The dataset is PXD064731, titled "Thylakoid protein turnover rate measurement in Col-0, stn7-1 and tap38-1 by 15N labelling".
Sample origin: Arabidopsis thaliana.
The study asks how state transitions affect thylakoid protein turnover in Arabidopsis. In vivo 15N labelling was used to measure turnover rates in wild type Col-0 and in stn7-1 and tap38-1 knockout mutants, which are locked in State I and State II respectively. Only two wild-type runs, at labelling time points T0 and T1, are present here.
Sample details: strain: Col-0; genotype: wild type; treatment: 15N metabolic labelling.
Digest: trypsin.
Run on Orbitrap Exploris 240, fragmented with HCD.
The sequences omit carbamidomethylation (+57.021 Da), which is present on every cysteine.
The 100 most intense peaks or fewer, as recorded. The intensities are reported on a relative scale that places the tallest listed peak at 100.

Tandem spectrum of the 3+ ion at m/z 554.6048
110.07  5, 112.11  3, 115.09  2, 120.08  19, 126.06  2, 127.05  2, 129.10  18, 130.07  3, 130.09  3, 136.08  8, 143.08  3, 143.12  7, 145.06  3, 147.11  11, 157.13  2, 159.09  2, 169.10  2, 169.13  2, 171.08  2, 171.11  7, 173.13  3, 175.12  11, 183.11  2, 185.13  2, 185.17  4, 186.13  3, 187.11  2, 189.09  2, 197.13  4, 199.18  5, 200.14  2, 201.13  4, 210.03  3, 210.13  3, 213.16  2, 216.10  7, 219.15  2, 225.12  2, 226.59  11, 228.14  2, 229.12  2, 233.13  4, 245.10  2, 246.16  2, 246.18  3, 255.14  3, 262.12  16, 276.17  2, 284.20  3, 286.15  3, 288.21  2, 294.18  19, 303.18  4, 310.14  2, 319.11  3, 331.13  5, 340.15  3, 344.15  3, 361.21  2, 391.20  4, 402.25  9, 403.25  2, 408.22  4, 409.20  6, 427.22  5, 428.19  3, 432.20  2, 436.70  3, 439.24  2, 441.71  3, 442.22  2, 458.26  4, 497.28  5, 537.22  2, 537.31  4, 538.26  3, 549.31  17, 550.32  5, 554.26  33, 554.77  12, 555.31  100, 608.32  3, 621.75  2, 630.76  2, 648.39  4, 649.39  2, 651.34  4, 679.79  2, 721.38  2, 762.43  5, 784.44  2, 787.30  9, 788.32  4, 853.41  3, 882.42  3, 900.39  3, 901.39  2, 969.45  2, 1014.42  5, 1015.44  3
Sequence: GNNRDDDLNVFVQR
Confidence in the match: 0.99
PTMs: none; Explained intensity: 18%; Bond coverage: 7 of 13; Measured neutral mass: 1660.793 Da; Stretches of unproven order: G1-D7
Peak identities:
| m/z | ion |
|---|---|
| 120.08 | Imm-F |
| 175.12 | y1 |
| 286.15 | y2-NH3 |
| 303.18 | y2 |
| 402.25 | y3 |
| 403.25 | y3 M+1 |
| 549.31 | y4 |
| 550.32 | y4 M+1 |
| 648.39 | y5 |
| 649.39 | y5 M+1 |
| 762.43 | y6 |
| 787.30 | b7 |
| 900.39 | b8 |
| 901.39 | b8 M+1 |
| 1014.42 | b9 |